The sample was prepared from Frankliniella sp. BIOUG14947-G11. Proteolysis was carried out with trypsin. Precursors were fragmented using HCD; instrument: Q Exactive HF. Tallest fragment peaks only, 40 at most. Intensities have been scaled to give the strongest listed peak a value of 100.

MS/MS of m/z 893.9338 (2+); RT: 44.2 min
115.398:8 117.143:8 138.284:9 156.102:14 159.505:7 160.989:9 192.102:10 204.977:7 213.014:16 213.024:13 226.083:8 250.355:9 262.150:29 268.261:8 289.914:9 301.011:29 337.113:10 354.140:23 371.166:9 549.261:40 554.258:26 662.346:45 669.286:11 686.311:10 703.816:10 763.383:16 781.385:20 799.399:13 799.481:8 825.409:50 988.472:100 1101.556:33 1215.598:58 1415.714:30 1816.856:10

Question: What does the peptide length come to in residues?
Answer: Residue count: 14.

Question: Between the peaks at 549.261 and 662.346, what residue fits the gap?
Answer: Gap 113.085: leucine or isoleucine (L/I), residue mass 113.084.

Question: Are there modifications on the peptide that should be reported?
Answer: Affirmative: lactylation on K4.

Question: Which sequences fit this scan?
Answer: ENQK(+72.02)NIYYITGESR, probability 90%

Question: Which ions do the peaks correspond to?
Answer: 226.083 -> b2-H2O | 262.150 -> y2 | 354.140 -> b3-H2O | 549.261 -> y5 | 554.258 -> b4-H2O | 662.346 -> y6 | 669.286 -> b5-NH3 | 686.311 -> b5 | 763.383 -> y12-H2O++ | 781.385 -> b6-H2O | 799.399 -> b6 | 825.409 -> y7 | 988.472 -> y8 | 1101.556 -> y9 | 1215.598 -> y10 | 1415.714 -> y11

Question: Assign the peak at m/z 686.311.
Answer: What appears at m/z 686.311 is b5, namely the first 5 residues (ENQKN), charge 1+.